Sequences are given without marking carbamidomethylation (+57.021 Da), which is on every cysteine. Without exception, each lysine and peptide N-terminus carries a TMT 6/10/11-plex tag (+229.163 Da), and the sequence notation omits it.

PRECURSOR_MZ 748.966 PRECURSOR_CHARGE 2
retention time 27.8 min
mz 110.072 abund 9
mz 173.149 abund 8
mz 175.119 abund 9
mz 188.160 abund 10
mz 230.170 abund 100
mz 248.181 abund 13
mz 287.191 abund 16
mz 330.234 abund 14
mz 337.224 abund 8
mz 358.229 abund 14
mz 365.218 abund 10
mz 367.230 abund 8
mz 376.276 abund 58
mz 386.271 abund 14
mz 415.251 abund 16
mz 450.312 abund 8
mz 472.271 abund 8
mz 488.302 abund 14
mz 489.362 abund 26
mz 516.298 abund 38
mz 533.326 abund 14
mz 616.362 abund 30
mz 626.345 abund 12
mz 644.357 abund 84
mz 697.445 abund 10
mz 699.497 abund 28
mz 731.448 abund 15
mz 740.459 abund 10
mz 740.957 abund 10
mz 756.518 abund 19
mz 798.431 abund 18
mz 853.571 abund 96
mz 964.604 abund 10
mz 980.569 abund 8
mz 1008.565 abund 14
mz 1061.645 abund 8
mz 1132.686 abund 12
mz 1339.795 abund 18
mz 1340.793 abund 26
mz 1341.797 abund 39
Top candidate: GAGTQPGPLLK
Assignment confidence: 99%
PTMs: only the fixed ones | Chemical formula: C62[13C]8H119N15[15N]2O18 | Monoisotopic mass: 1495.9128 Da | Share of listed intensity explained: 72% | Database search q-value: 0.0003 | From protein: Inter-alpha-trypsin inhibitor heavy chain H5 (ITIH5, Q86UX2) | Residues: 654-664
Interpreted peaks:
m/z 230.170: intact tag
m/z 287.191: b1
m/z 330.234: a2
m/z 358.229: b2
m/z 365.218: internal PGPL
m/z 376.276: y1
m/z 415.251: b3
m/z 488.302: a4
m/z 489.362: y2
m/z 516.298: b4
m/z 533.326: y8-NH3++
m/z 616.362: a5
m/z 626.345: b5-H2O
m/z 644.357: b5
m/z 699.497: y4
m/z 756.518: y5
m/z 798.431: b7
m/z 853.571: y6
m/z 964.604: y7-NH3
m/z 980.569: a9
m/z 1008.565: b9

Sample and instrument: In terms of species, the sample is from Homo sapiens. Sample details: run type: fraction series; material: synovial tissue; mixed groups: rheumatoid arthritis pools and osteoarthritis pools; extract: high pH reversed-phase peptide fraction. The digesting enzyme was trypsin. MS instrument: Q Exactive | fragmentation: HCD.